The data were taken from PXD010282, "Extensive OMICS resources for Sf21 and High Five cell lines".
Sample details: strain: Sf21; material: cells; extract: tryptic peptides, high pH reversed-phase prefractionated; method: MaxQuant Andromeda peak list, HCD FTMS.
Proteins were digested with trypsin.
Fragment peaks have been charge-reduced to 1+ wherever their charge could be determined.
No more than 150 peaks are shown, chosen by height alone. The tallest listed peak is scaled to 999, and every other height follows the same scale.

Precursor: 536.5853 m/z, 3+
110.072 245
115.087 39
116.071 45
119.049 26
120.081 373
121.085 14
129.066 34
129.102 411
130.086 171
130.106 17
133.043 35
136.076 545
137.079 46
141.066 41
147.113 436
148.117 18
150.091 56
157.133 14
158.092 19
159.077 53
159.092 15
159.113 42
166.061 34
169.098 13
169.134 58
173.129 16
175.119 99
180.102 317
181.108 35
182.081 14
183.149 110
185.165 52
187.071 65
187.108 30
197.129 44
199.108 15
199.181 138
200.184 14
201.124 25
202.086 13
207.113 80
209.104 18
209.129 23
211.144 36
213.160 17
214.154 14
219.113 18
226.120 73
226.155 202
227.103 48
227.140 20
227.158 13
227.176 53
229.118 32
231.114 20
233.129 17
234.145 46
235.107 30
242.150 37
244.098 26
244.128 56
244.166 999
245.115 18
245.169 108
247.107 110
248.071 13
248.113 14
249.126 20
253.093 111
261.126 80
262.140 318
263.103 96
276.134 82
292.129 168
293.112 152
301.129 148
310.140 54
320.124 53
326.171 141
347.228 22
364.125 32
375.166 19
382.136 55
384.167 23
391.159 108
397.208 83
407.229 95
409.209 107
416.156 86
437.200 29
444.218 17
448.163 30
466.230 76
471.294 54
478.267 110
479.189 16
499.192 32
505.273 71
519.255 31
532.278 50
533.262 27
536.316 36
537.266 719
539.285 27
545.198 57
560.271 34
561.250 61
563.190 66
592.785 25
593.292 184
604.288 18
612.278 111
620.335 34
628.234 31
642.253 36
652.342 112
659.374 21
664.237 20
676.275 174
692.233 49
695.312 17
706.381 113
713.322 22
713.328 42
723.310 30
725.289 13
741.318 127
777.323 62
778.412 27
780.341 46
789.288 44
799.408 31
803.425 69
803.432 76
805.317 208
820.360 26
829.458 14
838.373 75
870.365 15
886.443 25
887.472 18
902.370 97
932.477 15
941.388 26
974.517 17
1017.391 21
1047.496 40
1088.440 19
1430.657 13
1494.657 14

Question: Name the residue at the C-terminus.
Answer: K (lysine).

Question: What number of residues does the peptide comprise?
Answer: Number of residues: 13.

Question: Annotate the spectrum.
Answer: 147.113 = y1, 244.166 = y2, 407.229 = y3, 478.267 = y4, 593.292 = y5, 706.381 = y6, 803.432 = y7, 932.477 = y8, 1047.496 = y9, 592.785 = y10++, 1494.657 = y12, 261.126 = b2, 561.250 = b4, 676.275 = b5, 805.317 = b6, 902.370 = b7, 129.102 = y1-H2O, 130.086 = y1-NH3, 226.155 = y2-H2O, 227.140 = y2-NH3, 1430.657 = y12-CH4SO, 197.129 = b2-CH4SO, 612.278 = b5-CH4SO, 741.318 = b6-CH4SO, 838.373 = b7-CH4SO, 233.129 = a2, 777.323 = a6, 326.171 = PLD internal, 364.125 = HDE-H2O internal, 382.136 = HDE internal, 397.208 = PLDA internal, 416.156 = YHD internal, 448.163 = M(+15.99)YH internal, 479.189 = HDEP internal, 545.198 = YHDE internal, 560.271 = PLDAY internal, 563.190 = M(+15.99)YHD internal, 110.072 = H immonium, 136.076 = Y immonium, 130.106 = y1-H2O iso1, 137.079 = Y immonium iso1, 148.117 = y1 iso1, 227.158 = y2-H2O iso1, 245.169 = y2 iso1

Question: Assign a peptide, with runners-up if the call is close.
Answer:
1. LM(+15.99)YHDEPLDAYPK [near certain, 99%]

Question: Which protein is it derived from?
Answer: Arf-GAP with dual PH domain-containing protein 1 isoform X1 (LOC118272474, A0A9R0ELZ1, Spodoptera frugiperda), residues 312 to 324 (other genes whose proteins hold it: 2).